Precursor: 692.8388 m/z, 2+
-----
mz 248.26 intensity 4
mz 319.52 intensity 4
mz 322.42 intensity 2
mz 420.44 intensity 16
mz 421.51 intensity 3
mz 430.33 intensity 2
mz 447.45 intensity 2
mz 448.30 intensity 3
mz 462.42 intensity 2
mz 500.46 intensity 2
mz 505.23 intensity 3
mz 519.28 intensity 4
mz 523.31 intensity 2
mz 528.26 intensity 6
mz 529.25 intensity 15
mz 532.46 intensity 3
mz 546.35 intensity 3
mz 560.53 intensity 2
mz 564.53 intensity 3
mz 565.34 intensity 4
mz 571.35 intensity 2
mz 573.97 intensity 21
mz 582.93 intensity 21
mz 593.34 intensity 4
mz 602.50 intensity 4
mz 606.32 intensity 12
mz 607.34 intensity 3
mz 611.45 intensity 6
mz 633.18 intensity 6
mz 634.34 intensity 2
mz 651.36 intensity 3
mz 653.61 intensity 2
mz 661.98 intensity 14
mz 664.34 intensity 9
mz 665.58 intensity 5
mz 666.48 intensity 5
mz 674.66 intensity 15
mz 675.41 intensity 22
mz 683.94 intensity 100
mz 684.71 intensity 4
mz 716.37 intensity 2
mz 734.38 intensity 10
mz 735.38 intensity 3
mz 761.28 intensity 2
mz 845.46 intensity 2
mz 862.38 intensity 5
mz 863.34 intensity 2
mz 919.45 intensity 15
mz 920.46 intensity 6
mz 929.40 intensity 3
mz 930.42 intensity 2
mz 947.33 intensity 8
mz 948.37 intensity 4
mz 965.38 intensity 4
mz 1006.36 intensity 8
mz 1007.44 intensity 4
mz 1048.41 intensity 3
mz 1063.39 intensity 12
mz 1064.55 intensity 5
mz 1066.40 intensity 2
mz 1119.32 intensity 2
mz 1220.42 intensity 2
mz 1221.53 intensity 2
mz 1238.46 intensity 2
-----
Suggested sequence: YGTGSGQQSVTATK (prob. 99%)
PTMs: none | Precursor mass error: +0.0 ppm | Bond coverage: 12 of 13 | Protein: MIR domain-containing protein (BEMITA_LOCUS10733, A0A9P0AFR4) | Organism: Bemisia tabaci | Precursor neutral mass: 1383.663 Da | Residues whose order the peaks leave open: T13-K14
Matched peaks:
| m/z | ion |
|---|---|
| 248.26 | y2 |
| 420.44 | y4 |
| 421.51 | y4 isotope |
| 448.30 | b5-H2O |
| 505.23 | b6-H2O |
| 519.28 | y5 |
| 532.46 | y11(2+) |
| 573.97 | y12-H2O(2+) |
| 582.93 | y12(2+) |
| 606.32 | y6 |
| 607.34 | y6 isotope |
| 611.45 | y13(2+) |
| 633.18 | b7-H2O |
| 651.36 | b7 |
| 683.94 | p-H2O(2+) |
| 734.38 | y7 |
| 735.38 | y7 isotope |
| 761.28 | b8-H2O |
| 862.38 | y8 |
| 863.34 | y8 isotope |
| 919.45 | y9 |
| 920.46 | y9 isotope |
| 947.33 | b10-H2O |
| 965.38 | b10 |
| 1006.36 | y10 |
| 1007.44 | y10 isotope |
| 1048.41 | b11-H2O |
| 1063.39 | y11 |
| 1064.55 | y11 isotope |
| 1066.40 | b11 |
| 1220.42 | b13-H2O |

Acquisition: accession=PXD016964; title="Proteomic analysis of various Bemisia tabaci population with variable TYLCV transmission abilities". The material is from Bemisia tabaci. Recorded for this sample: material: whole adult insects; medium: cotton seedlings. Digestion was done with trypsin. Instrument used: LTQ Orbitrap Velos. Low-resolution MS/MS; allow 0.5 m/z on fragment masses.